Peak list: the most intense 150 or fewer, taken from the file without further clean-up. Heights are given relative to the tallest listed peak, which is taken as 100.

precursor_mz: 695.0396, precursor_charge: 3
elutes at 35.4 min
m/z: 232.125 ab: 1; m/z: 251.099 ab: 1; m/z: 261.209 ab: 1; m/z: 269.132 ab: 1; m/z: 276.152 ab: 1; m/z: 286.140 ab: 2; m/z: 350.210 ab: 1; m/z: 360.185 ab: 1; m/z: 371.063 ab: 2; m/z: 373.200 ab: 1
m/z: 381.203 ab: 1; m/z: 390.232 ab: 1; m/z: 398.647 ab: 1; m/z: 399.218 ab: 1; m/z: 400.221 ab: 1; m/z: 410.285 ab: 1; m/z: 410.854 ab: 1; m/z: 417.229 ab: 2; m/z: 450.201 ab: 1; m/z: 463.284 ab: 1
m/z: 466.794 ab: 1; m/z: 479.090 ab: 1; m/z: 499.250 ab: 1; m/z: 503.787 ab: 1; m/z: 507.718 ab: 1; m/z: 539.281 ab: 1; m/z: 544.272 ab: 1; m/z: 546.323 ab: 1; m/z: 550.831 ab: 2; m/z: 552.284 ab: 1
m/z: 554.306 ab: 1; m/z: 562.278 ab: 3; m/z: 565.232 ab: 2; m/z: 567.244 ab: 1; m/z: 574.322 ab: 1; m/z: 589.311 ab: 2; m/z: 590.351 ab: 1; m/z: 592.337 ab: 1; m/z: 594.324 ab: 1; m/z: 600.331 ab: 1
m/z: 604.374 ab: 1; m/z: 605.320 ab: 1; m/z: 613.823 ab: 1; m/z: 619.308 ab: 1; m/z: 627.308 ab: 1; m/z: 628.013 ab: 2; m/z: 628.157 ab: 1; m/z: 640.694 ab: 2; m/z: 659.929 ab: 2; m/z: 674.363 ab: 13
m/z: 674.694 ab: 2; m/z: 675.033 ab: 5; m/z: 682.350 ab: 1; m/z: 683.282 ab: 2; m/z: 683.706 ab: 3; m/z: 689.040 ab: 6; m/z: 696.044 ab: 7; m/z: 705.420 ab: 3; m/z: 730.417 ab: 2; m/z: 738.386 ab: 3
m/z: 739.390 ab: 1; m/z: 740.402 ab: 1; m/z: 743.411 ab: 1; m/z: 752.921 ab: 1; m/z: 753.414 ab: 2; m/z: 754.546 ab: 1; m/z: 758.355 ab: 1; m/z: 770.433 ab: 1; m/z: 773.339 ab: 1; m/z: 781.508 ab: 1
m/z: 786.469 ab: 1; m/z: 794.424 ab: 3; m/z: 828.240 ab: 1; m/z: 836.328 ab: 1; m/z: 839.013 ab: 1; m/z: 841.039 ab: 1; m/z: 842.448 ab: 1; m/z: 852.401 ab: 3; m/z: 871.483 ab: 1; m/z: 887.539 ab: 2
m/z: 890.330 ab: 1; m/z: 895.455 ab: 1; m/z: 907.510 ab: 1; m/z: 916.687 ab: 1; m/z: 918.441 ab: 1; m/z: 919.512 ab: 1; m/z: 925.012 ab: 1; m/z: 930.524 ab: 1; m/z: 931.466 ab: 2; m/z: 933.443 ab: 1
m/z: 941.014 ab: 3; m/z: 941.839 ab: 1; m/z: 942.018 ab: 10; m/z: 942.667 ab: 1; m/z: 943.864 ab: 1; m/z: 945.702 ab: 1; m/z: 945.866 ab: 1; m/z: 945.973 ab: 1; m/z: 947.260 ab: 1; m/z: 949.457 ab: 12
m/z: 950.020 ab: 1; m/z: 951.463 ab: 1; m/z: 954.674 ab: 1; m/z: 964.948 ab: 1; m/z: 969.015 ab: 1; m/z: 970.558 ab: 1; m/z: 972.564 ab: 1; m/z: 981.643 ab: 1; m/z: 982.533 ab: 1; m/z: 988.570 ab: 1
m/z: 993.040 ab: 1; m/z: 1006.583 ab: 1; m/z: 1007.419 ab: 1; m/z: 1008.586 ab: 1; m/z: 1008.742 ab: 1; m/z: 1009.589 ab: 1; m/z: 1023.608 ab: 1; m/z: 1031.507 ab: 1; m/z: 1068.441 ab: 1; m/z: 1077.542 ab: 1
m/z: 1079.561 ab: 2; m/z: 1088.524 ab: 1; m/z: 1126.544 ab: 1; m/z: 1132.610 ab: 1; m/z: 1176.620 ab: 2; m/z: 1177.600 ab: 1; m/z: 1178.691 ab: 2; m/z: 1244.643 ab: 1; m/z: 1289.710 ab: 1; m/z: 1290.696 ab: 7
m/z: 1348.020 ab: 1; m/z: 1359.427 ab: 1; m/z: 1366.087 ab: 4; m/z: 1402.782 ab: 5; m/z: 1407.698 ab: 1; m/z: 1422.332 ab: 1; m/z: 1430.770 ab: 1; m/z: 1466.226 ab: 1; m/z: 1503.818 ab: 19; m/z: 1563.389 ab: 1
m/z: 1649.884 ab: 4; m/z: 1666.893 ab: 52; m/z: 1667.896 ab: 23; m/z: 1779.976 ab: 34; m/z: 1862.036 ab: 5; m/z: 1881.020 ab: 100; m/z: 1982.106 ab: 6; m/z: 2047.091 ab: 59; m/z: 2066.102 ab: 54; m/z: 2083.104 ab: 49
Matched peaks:
- 1881.02: y16
- 1666.89: y14
- 2083.10: precursor
- 1779.98: y15
- 1667.90: y14 isotope
- 1503.82: y13
- 949.46: y8
- 689.04: precursor-H2O 3+
- 1402.78: y12
- 1649.88: y14-NH3
- 852.40: y7
- 941.01: y16 2+
- 794.42: b7
- 562.28: b5-H2O
- 417.23: b4
- 286.14: b3-H2O
- 1176.62: y10
- 539.28: y9 2+
- 907.51: b8
- 982.53: y17-H2O 2+
- 399.22: b4-H2O
- 969.02: b17 2+
- 743.41: y13-H2O 2+
- 276.15: a3
- 988.57: b9-H2O
- 1289.71: y11
- 605.32: y5-H2O
- 1006.58: b9
- 360.19: y6-H2O 2+
- 1077.54: y9
- 400.22: b4-H2O isotope
First choice: TTTLYTLIVKPDNSFELK
Certainty: confident, 99%
Calculated mass: 2082.1249 Da; Precursor error: -13.4 ppm; Measured neutral mass: 2082.097 Da

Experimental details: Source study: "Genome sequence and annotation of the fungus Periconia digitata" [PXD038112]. Sample: Periconia digitata. The sample: strain: Y3 (CNCM I-4278); material: mycelium. Protein cleavage by trypsin. The experiment used timsTOF Pro as its mass spectrometer.